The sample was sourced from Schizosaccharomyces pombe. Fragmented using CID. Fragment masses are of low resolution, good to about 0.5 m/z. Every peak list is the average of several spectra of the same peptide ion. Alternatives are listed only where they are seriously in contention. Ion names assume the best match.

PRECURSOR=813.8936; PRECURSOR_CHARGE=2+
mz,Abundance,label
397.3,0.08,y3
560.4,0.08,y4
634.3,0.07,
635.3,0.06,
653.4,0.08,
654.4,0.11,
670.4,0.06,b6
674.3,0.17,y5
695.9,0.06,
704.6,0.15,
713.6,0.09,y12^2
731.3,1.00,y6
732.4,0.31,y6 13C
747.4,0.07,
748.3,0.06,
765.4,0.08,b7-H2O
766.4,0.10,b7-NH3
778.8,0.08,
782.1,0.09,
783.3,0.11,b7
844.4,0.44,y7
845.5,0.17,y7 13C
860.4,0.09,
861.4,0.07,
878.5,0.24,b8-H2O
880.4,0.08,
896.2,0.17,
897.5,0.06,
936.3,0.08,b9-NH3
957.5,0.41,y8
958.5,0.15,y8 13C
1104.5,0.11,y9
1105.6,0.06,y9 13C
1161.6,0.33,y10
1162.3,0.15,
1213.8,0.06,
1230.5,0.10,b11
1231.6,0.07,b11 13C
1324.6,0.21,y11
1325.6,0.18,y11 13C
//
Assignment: NSTYGFLLGNYSYK 0.99
Calculated mass: 1625.7726 Da
Share of listed intensity explained: 75%
Protein: Multisubstrate pseudouridine synthase 7 (pus7, O74343)
Location: 306-319
Organism: Schizosaccharomyces pombe
Residues whose order the peaks leave open: N1-S2, S12-K14